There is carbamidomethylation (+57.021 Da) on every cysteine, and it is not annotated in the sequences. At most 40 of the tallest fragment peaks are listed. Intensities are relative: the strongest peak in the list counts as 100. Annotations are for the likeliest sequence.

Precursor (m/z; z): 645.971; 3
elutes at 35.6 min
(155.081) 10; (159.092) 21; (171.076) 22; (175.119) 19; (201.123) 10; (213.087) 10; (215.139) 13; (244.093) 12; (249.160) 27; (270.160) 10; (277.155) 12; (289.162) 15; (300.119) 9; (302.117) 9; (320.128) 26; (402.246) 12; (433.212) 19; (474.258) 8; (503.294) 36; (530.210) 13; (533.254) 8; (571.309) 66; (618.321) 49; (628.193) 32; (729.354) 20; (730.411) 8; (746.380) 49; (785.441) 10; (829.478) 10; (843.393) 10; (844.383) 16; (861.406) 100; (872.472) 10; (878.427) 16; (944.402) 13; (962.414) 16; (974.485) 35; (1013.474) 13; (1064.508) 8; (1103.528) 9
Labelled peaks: {"b2-H2O": 155.081, "y1": 175.119, "internal-PD": 213.087, "internal-TI": 215.139, "internal-DQ": 244.093, "y2": 289.162, "internal-PDS": 300.119, "b3-H2O": 302.117, "b3": 320.128, "y3": 402.246, "b4": 433.212, "y4": 503.294, "internal-PDSTE": 530.210, "y5": 618.321, "y6-NH3": 729.354, "y6": 746.380, "y7-H2O": 843.393, "y7-NH3": 844.383, "y7": 861.406, "b9-H2O": 944.402, "b9": 962.414, "y8": 974.485, "y9": 1103.528}
Peptide: ATM(+15.99)LPDSTEIDQDTINR, 99%
Mods: oxidation on M3; Formula: C78H130N22O33S; Calculated monoisotopic mass: 1934.8891 Da; Bonds covered: 11 of 16; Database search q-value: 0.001; Protein match: Collagen alpha-2(VI) chain (COL6A2, P12110); Protein's organism: Homo sapiens; Precursor neutral mass: 1934.891 Da; Stretches of unproven order: A1-M3, P5-T8

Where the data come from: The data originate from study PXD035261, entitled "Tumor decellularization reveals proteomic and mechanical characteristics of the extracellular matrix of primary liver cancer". Biological source: Homo sapiens. Proteolytic enzyme: trypsin. Instrument and fragmentation method: Orbitrap Fusion Lumos, HCD.